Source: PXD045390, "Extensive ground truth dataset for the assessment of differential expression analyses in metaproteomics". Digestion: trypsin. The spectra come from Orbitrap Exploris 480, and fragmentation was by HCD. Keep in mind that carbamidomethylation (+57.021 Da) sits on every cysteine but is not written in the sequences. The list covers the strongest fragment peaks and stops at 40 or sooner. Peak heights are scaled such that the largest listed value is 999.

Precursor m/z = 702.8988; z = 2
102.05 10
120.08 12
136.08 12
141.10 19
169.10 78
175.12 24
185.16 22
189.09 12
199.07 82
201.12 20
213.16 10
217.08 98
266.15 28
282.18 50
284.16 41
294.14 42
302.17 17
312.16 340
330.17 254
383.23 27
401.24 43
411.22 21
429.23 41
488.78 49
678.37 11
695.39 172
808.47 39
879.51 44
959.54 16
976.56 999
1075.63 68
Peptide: ESIVPALPYIFR 0.99
Modified residues: none
Molecular formula: C68H105N15O17
Monoisotopic mass: 1403.7813 Da
Mass error: +1.3 ppm
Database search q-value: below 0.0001
Precursor neutral mass: 1403.783 Da
Order taken from the database: E1-S2, P8-F11
Assigned peaks: 175.12 y1 +R, 695.39 y5, 808.47 y6 +L, 879.51 y7 +A, 976.56 y8 +P, 488.78 y8^2+, 1075.63 y9 +V, 217.08 b2 +ES, 330.17 b3 +I, 429.23 b4 +V, 959.54 y8-NH3, 199.07 b2-H2O, 312.16 b3-H2O, 411.22 b4-H2O, 102.05 a1, 189.09 a2, 302.17 a3, 401.24 a4, 141.10 internal PA-CO, 169.10 internal PA, 185.16 internal IV-CO, 201.12 internal SI, 213.16 internal IV, 282.18 internal PAL, 120.08 Imm-F, 136.08 Imm-Y